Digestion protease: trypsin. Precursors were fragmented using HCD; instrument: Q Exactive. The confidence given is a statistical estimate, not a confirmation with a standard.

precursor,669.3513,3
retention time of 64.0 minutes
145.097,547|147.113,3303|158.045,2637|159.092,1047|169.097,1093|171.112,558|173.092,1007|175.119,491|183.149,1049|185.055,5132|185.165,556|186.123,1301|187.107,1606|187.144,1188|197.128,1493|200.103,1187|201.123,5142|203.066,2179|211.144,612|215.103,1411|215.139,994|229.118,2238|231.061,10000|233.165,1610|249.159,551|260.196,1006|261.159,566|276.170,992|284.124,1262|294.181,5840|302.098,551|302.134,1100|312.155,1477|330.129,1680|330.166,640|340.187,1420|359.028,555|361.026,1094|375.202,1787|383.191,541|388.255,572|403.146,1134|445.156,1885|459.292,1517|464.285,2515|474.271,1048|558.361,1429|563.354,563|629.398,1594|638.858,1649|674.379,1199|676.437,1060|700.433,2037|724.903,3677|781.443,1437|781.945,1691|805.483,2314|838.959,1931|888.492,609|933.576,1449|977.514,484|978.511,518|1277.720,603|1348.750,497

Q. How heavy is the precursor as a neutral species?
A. The neutral mass is 2005.032 Da, from (m/z − 1.00728) × 3.

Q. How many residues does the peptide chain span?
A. Number of residues: 18.

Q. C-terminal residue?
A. Lysine [K].

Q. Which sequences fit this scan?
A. N[Deamidated]DVDLTADDLKELVGIFK [confident, 98%]

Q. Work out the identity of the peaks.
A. b2 231.061 | y2 294.181 | int. DL-28 201.123 | y13^2 724.903 | y1 147.113 | y4 464.285 | y7 805.483 | int. DL 229.118 | a2 203.066 | y15^2 838.959 | b4 445.156 | y14^2+i 781.945 | b3 330.129 | y11^2 638.858 | int. IF-28 233.165 | int. DV-28 187.107 | int. LT-18 197.128 | int. DLT-18 312.155 | y8 933.576 | y14^2 781.443 | int. DV 215.103 | y12^2 674.379 | int. LT-28 187.144 | int. TADD 403.146 | a3 302.134 | y6 676.437 | int. TA 173.092 | int. LT 215.139 | y2-18 276.170 | int. DLT 330.166 | y16^2 888.492 | int. IF 261.159 | y5 563.354 | int. GI 171.112 | int. ADD 302.098 | int. TA-28 145.097